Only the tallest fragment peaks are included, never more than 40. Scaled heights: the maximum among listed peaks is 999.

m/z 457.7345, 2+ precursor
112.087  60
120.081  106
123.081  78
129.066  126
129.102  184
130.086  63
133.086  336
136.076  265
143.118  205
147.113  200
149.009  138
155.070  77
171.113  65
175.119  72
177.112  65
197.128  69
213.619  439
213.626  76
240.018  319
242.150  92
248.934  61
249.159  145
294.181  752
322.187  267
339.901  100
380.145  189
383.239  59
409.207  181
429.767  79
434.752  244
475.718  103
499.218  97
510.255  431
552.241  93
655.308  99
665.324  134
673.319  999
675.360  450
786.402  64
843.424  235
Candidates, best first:
#1 AGIYTDFK	almost certain, 99%
Monoisotopic mass: 913.4545 Da
Error: -0.1 ppm
Bond coverage: 7 of 7
Protein: Small ribosomal subunit protein bS21 (rpsU, P48949)
Residues: 26-33
Taxon: Synechocystis sp.
Observed mass: 913.454 Da
Residues the ladder does not order: none
Labelled peaks: 673.319: y5+, 294.181: y2+, 510.255: y4+, 136.076: imm. Y, 843.424: y7+, 143.118: internal GI-CO, 147.113: y1+, 380.145: internal YTD, 129.102: y1-H2O+, 409.207: y3+, 129.066: b2+, 120.081: imm. F, 655.308: y5-H2O+, 242.150: b3+, 171.113: internal GI, 786.402: y6+, 130.086: y1-NH3+

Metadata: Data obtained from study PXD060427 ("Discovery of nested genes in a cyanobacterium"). The sample analysed here came from Synechocystis sp. PCC 6803. Sample details: strain: PCC 6803 wild type; material: cells; genotype: wild type carrying rhamnose-inducible FLAG-tagged protein plasmid; medium: CD medium, high-density cultivation; time: 24 h after rhamnose induction; extract: anti-FLAG co-immunoprecipitation eluate. The sample was digested using trypsin. The mass spectrometer was Q Exactive HF. Where isotope peaks gave a fragment's charge, it was converted to its singly charged m/z.